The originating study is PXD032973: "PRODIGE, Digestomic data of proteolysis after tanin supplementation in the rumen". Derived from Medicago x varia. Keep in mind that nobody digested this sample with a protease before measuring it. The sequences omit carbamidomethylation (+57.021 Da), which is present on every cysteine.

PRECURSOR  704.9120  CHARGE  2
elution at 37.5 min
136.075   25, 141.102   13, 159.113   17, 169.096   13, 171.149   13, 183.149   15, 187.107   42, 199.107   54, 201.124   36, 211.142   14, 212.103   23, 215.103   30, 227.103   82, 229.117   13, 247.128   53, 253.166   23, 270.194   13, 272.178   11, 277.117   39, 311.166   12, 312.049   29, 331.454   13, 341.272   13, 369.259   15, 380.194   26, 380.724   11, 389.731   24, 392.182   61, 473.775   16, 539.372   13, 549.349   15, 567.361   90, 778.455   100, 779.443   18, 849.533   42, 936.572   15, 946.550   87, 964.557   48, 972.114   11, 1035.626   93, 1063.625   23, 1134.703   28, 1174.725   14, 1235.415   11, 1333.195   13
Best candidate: LRVPTPNVSVVDL [99%]
Formula: C63H109N17O19
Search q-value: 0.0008
Fragment matches: 229.117 is y2-H2O, 247.128 is y2, 253.166 is b2-NH3, 270.194 is b2, 369.259 is b3, 380.724 is b7-H2O++, 389.731 is b7++, 473.775 is b9-H2O++, 549.349 is b5-H2O, 567.361 is b5, 778.455 is b7, 946.550 is b9-H2O, 964.557 is b9, 1035.626 is a10, 1063.625 is b10